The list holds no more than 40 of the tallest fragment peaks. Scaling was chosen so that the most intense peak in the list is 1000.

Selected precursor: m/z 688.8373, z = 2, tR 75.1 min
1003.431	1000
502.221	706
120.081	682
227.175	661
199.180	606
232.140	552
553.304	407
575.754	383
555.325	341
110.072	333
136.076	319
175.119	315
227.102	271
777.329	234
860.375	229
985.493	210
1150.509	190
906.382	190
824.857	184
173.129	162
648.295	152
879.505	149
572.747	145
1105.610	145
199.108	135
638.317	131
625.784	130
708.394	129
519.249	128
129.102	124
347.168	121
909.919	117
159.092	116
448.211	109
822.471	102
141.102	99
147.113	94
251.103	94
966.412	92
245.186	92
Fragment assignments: y9 (1003.43), y9^2 (502.22), imm. F (120.08), b2 (227.18), a2 (199.18), y2 (232.14), y10^2 (575.75), y1 (175.12), PE internal (227.10), y7 (777.33), y10 (1150.51), y8 (906.38), y6 (648.30), PE-28 internal (199.11), y5 (519.25), y3 (347.17), y4 (448.21)
Rank 1: LLFPEEEATN(deam)GR
Estimated confidence: high, 99%
Mods: deamidation on N10
Error: -1.4 ppm
Intensity explained: 62%
Protein match: Lipid droplet-regulating VLDL assembly factor AUP1 (AUP1, Q9Y679)
Neutral mass: 1375.660 Da
Residues the ladder does not order: none

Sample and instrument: Derived from Homo sapiens. The sample: method: Q Exactive, LC-MS/MS. The fragments were produced by HCD.